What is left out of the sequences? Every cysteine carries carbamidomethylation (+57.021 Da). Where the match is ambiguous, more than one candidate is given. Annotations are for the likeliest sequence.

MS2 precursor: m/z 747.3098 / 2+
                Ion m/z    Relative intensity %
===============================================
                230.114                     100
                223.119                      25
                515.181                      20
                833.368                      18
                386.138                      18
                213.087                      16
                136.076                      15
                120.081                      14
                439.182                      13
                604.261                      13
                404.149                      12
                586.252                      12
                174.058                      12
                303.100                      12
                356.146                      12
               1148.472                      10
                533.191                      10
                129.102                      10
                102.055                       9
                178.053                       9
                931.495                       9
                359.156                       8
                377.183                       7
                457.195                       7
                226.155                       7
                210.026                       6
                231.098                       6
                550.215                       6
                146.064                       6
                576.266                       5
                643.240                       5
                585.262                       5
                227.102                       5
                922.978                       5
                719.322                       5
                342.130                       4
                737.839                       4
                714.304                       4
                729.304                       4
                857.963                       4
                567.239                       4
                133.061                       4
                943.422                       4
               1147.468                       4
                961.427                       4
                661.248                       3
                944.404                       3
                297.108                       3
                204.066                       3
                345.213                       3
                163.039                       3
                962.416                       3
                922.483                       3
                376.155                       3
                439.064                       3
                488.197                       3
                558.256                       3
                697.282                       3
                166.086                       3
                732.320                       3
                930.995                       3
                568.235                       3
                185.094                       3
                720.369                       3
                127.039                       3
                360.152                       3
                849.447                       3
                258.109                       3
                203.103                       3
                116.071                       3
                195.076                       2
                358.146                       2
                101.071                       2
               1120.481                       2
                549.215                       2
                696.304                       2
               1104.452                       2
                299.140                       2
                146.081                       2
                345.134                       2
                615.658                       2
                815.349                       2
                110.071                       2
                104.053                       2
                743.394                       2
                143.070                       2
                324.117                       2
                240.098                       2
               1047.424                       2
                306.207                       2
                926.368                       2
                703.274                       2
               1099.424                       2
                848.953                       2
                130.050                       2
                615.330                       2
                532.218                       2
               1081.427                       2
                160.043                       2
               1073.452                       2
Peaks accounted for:
133.061  y1 +N
230.114  y2 +P
377.183  y3 +F
833.368  y7
961.427  y8 +Q
174.058  b1 +(ac)-M
303.100  b2 +E
404.149  b3 +T
533.191  b4 +E
661.248  b5 +Q
213.087  y2-NH3
360.152  y3-NH3
943.422  y8-H2O
944.404  y8-NH3
1073.452  y9-NH3
386.138  b3-H2O
515.181  b4-H2O
643.240  b5-H2O
1099.424  b9-H2O
146.064  a1
376.155  a3
203.103  internal ET-CO
227.102  internal PE
231.098  internal ET
240.098  internal EQ-H2O
258.109  internal EQ
356.146  internal PEE
359.156  internal TEQ
457.195  internal PEET
488.197  internal ETEQ
604.261  internal PEETF
101.071  imm. Q
102.055  imm. E
104.053  imm. M
120.081  imm. F
Peptide matches:
  (ac)-METEQPEETFPN, 99%
Protein: Heterogeneous nuclear ribonucleoprotein K (HNRNPK, P61978) | Residues: 1-12 | Species: Homo sapiens | Observed mass: 1492.605 Da | Order not fixed by the main ion series: P6-T9

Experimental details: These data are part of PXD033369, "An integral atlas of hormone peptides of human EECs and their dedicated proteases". The biological material was derived from Homo sapiens. Sample conditions: genotype: CPE knockout. No protease was added before measurement. The mass spectrometer used for acquisition was Orbitrap Exploris 480.